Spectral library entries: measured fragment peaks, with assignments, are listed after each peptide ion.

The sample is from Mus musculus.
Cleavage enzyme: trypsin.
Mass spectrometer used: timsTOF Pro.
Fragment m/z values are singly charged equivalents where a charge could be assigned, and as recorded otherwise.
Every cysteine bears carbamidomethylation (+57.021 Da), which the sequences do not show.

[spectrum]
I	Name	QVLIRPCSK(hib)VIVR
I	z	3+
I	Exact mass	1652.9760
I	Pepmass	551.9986
| m/z | Height | assignment |
| --- | --- | --- |
| 297.193 | 119 | b5-NH3^2 |
| 388.275 | 267 |  |
| 437.270 | 272 | b4-NH3 |
| 486.337 | 461 | y4 |
| 487.708 | 101 |  |
| 517.670 | 110 |  |
| 522.792 | 359 | y8^2 |
| 530.293 | 130 |  |
| 545.061 | 115 |  |
| 545.694 | 152 |  |
| 567.816 | 186 |  |
| 593.242 | 107 |  |
| 593.377 | 452 | b5-NH3 |
| 648.382 | 209 | y10-H2O^2 |
| 667.084 | 111 |  |
| 685.015 | 133 |  |
| 700.475 | 110 | y5 |
| 735.357 | 108 |  |
| 788.506 | 101 |  |
| 819.485 | 111 |  |
| 1086.453 | 168 |  |
| 1102.535 | 594 |  |
| 1104.502 | 492 |  |
| 1182.673 | 143 | y9-H2O |
| 1200.686 | 2137 | y9 |
| 1313.775 | 1539 | y10 |
| 1426.860 | 4199 | y11 |
| 1525.924 | 934 | y12 |
| 1619.959 | 103 |  |
| 1635.973 | 9999 |  |
| 1652.072 | 186 |  |
| 1653.979 | 3379 | precursor |
Reliability: 85%

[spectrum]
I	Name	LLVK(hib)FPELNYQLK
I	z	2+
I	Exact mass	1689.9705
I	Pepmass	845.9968
| m/z | Height | assignment |
| --- | --- | --- |
| 227.175 | 271 | b2 |
| 297.180 | 100 |  |
| 314.206 | 411 | internal-VK(hib) |
| 326.245 | 296 | b3 |
| 334.211 | 228 | internal-K(hib)F-CO |
| 343.270 | 147 |  |
| 362.209 | 271 | internal-K(hib)F |
| 427.290 | 497 | internal-LVK(hib) |
| 441.305 | 254 |  |
| 455.285 | 169 |  |
| 461.277 | 641 | internal-VK(hib)F |
| 469.297 | 223 |  |
| 475.291 | 138 |  |
| 485.306 | 110 |  |
| 512.381 | 729 | a4 |
| 540.375 | 2863 | b4 |
| 551.318 | 174 | y4 |
| 556.340 | 107 |  |
| 571.322 | 172 |  |
| 576.808 | 145 |  |
| 588.375 | 460 |  |
| 602.358 | 131 |  |
| 642.420 | 363 |  |
| 659.448 | 894 | a5 |
| 665.363 | 696 | y5 |
| 687.445 | 3593 | b5 |
| 724.402 | 101 | y11-NH3^2 |
| 745.355 | 163 | internal-PELNYQ |
| 779.435 | 172 |  |
| 784.501 | 173 | b6 |
| 789.448 | 206 | y12^2 |
| 823.952 | 118 |  |
| 836.992 | 206 | precursor-H2O^2 |
| 837.483 | 245 | precursor-NH3^2 |
| 838.451 | 124 |  |
| 858.438 | 125 |  |
| 907.490 | 174 | y7 |
| 908.493 | 204 |  |
| 913.540 | 172 | b7 |
| 987.512 | 155 | y8-NH3 |
| 1004.541 | 9999 | y8 |
| 1026.620 | 124 | b8 |
| 1102.641 | 180 |  |
| 1147.709 | 222 |  |
| 1151.611 | 4738 | y9 |
| 1169.650 | 118 |  |
| 1365.745 | 2641 | y10 |
| 1396.824 | 139 |  |
| 1464.811 | 3029 | y11 |
| 1688.921 | 318 |  |
| 1690.979 | 9511 | precursor |
Reliability: 90%